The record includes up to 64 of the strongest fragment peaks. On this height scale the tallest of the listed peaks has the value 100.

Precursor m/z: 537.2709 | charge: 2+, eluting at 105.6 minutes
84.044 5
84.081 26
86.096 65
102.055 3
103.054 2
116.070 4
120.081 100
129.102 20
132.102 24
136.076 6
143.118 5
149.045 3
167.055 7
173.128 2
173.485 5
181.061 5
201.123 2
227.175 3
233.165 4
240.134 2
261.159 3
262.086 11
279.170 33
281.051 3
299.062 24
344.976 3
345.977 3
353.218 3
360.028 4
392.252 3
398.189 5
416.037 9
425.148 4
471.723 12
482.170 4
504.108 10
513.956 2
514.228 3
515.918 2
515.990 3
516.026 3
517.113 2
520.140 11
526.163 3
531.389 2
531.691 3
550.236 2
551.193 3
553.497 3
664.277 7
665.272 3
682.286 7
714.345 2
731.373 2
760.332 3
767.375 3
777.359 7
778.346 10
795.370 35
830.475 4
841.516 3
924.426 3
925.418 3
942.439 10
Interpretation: NM[Oxidation]YGSILFL (0.99)
Modifications: oxidation on M2
Elemental formula: C50H76N10O14S
Mass error: +0.9 ppm
Matched intensity: 61%
Cleavages seen: 6 of 8
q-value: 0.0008
From protein: Lysophosphatidic acid receptor 6 (LPAR6, P43657)
Fragment ions: 120.08 (immonium F); 86.10 (immonium L/I); 795.37 (b(7)+); 279.17 (y(2)+); 132.10 (y(1)+); 262.09 (b(2)+); 942.44 (b(8)+); 778.35 (b(7)-NH3+); 664.28 (b(6)-H2O+); 682.29 (b(6)+); 777.36 (b(7)-H2O+); 136.08 (immonium Y); 482.17 (b(4)+); 425.15 (b(3)+); 925.42 (b(8)-NH3+); 924.43 (b(8)-H2O+); 392.25 (y(3)+); 551.19 (b(5)-H2O+); 261.16 (y(2)-H2O+); 227.18 (int(IL)); 767.38 (a(7)+); 173.13 (int(SI-CO)); 731.37 (b(7)-CH4SO+); 201.12 (int(SI))

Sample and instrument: The sample was obtained from Homo sapiens. The sample: run type: fraction series; strain: SK-N-MC expressing HLA-A*02:01; material: cells; health: Ewing sarcoma; treatment: interferon gamma; dose: 100 IU/mL; time: 24 h; extract: HLA class I peptides (bb7.2 immunoprecipitation); fraction: 5. A protease was not used on the sample before the peptides were measured. Spectra were acquired by HCD fragmentation; the instrument was Orbitrap Fusion.